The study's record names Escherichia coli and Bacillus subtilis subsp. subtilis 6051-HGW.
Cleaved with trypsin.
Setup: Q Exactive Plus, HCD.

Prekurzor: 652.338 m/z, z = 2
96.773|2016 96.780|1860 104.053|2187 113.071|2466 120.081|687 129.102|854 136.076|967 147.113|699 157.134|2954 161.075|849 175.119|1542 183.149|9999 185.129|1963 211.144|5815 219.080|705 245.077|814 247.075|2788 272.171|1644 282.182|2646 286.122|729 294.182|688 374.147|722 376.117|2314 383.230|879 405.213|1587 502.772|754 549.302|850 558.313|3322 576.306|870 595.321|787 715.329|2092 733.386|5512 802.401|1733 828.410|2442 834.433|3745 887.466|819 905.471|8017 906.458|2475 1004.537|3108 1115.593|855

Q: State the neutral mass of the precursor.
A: The calculation (m/z − 1.00728) × 2 returns 1302.661 Da.

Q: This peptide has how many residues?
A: Length: 13 residues.

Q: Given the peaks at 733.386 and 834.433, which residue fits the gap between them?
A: The gap amounts to 101.047; the matching residue is threonine (T) at residue mass 101.048.

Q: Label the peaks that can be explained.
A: 905.471: y(9), 733.386: y(7), 834.433: y(8), 558.313: y(11)++, 282.182: int. PIA, 104.053: imm. M, 383.230: int. PIAT, 1115.593: y(11), 129.102: y(1)-H2O, 549.302: y(11)-H2O++, 161.075: a(2), 887.466: y(9)-H2O, 286.122: b(3), 147.113: y(1), 120.081: imm. F

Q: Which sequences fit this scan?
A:
1. GMPIATPVFDGAK - 0.99